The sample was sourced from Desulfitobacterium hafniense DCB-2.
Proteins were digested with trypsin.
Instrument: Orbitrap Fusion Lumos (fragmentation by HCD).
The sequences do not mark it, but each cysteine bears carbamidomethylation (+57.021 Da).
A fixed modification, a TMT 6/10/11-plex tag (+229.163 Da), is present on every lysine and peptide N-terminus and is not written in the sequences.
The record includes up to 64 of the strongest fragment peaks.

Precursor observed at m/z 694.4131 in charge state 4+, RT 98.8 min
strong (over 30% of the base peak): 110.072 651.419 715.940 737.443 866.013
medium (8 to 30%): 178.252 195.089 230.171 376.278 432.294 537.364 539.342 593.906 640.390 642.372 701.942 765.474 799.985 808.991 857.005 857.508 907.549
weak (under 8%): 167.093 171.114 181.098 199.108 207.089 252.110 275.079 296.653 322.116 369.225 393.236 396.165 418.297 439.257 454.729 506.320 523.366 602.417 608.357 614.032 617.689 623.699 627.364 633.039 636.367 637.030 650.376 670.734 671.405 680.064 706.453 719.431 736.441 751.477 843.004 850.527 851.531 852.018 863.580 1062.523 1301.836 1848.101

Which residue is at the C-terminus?
It is lysine (K).

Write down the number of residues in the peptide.
18 residues.

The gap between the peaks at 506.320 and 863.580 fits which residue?
With a residue mass of 357.258, lysine (K) with a TMT 6/10/11-plex tag matches the gap of 357.260.

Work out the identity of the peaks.
376.278 y1 +K, 539.342 y2 +Y, 640.390 y3 +T, 737.443 y4 +P, 369.225 y4++, 850.527 y5 +I, 907.549 y6 +G, 393.236 b1 +Y, 506.320 b2 +I, 863.580 b3 +K, 432.294 b3++, 537.364 b5++ +PI, 593.906 b6++ +L, 1301.836 b7 +D, 651.419 b7++, 715.940 b8++ +E, 765.474 b9++ +V, 808.991 b10++ +S, 866.013 b11++ +N, 642.372 b13+++ +HG, 680.064 b14+++ +I, 719.431 y4-H2O, 799.985 b10-H2O++, 857.005 b11-H2O++, 857.508 b11-NH3++, 167.093 HG-CO internal, 171.114 GI internal, 181.098 PT-H2O internal, 195.089 HG internal, 199.108 PT internal, 252.110 NH internal, 396.165 SNHG internal, 439.257 PILD internal, 110.072 imm H, 230.171 cleaved tag, 851.531 y5 isotope

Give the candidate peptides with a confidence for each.
YIKPILDEVSNHGIPTYK 99%

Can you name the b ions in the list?
b1, b2, b3, b5, b6, b7, b8, b9, b10, b11, b13 and b14.